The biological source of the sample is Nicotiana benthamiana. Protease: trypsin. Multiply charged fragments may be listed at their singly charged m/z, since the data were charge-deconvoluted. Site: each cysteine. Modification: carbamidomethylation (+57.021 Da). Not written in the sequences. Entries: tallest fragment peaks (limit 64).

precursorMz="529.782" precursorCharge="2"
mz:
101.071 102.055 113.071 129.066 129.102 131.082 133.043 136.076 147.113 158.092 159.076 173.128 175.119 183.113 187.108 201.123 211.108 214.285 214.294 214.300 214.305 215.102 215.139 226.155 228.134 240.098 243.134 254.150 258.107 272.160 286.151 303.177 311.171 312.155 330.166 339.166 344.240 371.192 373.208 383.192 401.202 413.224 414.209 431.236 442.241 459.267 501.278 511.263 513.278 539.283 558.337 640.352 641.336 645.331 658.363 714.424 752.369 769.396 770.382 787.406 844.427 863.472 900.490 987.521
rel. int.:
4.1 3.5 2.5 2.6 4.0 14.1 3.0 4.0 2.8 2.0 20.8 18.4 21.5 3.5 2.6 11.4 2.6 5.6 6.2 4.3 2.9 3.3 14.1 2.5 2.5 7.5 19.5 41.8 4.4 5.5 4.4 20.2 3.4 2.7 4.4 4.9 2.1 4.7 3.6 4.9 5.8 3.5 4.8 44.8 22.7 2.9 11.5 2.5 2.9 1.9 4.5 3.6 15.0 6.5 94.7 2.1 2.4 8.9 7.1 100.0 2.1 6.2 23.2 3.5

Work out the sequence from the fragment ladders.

A neutral mass of 1057.549 Da follows from the precursor at m/z 529.782 with charge 2+.

Stepping through the y ions from the C-terminus, beginning from water plus a proton (19.018):
y1 175.119: +156.101 = R
y2 303.177: +128.058 = Q
y3 431.236: +128.059 = Q
y5 658.363: +227.127 = a mass that would fit A + R, or L/I + N, or Q + V
y6 787.406: +129.043 = E
y7 900.490: +113.084 = L/I
y8 987.521: +87.031 = S
Subtract the last y ion from the whole peptide (MH+): 71.04 = A

In the b series, reading runs from the N-terminus and begins at a proton (1.007):
b2 159.076: +158.069 = a mass that would fit A + S, or G + T
b3 272.160: +113.084 = L/I
b4 401.202: +129.042 = E

So far the sequence reads ASLE[227.127 Da]QQR, with masses in place of the unread parts. Each L may be isoleucine.

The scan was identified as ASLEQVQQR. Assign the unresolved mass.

227.127 Da is QV, whose residues add up to 227.127.
Whole peptide: calculated 1057.552 Da, measured 1057.549.

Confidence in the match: 99%
What each peak is:
| m/z | ion |
|---|---|
| 175.12 | y1 |
| 303.18 | y2 |
| 431.24 | y3 |
| 658.36 | y5 |
| 787.41 | y6 |
| 900.49 | y7 |
| 987.52 | y8 |
| 159.08 | b2 |
| 272.16 | b3 |
| 401.20 | b4 |
| 158.09 | y1-NH3 |
| 286.15 | y2-NH3 |
| 413.22 | y3-H2O |
| 414.21 | y3-NH3 |
| 513.28 | y4-NH3 |
| 641.34 | y5-NH3 |
| 769.40 | y6-H2O |
| 770.38 | y6-NH3 |
| 254.15 | b3-H2O |
| 383.19 | b4-H2O |
| 131.08 | a2 |
| 373.21 | a4 |
| 173.13 | internal SL-CO |
| 183.11 | internal SL-H2O |
| 201.12 | internal SL |
| 215.14 | internal LE-CO |
| 228.13 | internal QV |
| 240.10 | internal EQ-H2O |
| 243.13 | internal LE |
| 258.11 | internal EQ |
| 312.16 | internal SLE-H2O |
| 330.17 | internal SLE |
| 371.19 | internal LEQ |
| 101.07 | immonium Q |
| 102.06 | immonium E |